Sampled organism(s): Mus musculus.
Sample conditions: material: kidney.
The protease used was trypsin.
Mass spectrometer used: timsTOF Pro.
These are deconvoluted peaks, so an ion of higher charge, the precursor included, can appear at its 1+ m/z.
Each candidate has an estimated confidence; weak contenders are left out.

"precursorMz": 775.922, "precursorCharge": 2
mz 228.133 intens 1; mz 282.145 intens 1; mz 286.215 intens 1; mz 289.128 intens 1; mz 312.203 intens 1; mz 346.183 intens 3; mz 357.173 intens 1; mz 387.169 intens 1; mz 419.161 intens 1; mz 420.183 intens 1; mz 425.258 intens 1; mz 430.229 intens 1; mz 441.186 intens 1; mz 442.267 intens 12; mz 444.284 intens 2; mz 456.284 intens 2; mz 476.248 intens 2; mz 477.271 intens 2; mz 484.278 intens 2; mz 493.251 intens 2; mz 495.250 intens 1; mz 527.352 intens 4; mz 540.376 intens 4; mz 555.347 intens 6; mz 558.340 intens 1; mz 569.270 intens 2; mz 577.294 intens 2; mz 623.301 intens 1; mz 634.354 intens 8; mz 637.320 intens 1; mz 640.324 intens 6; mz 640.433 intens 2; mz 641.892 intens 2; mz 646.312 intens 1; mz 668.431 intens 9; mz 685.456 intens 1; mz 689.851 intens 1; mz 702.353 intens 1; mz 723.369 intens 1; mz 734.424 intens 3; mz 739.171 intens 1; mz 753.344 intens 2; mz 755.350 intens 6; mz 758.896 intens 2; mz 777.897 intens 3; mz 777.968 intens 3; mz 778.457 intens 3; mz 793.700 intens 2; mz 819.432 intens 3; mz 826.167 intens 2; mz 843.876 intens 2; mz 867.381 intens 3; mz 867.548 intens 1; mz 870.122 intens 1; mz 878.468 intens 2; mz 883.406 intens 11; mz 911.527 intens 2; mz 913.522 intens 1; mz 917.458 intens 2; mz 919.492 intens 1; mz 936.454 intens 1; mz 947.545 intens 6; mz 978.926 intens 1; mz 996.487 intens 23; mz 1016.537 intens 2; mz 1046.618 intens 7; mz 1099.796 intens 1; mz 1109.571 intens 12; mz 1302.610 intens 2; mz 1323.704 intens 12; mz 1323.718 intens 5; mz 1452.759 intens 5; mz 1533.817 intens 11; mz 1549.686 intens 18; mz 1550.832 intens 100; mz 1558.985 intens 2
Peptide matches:
1. VQK[hydroxyisobutyryl]LLQDFFNGR | 90%
Modified residues: hydroxyisobutyrylation on K3; Explained intensity: 59%; Order not shown by the fragments: V1-Q2, N10-R12
Fragment ions: 1550.83 [parent]; 996.49 [y8]; 442.27 [b3]; 1109.57 [y9]; 1323.70 [y10]; 883.41 [y7]; 668.43 [b5]; 640.32 [y5]; 755.35 [y6]; 555.35 [b4]; 527.35 [a4]; 346.18 [y3]; 456.28 [int(QK[hydroxyisobutyryl]L)]; 493.25 [y4]; 911.53 [b7]; 623.30 [y5-NH3]; 228.13 [b2]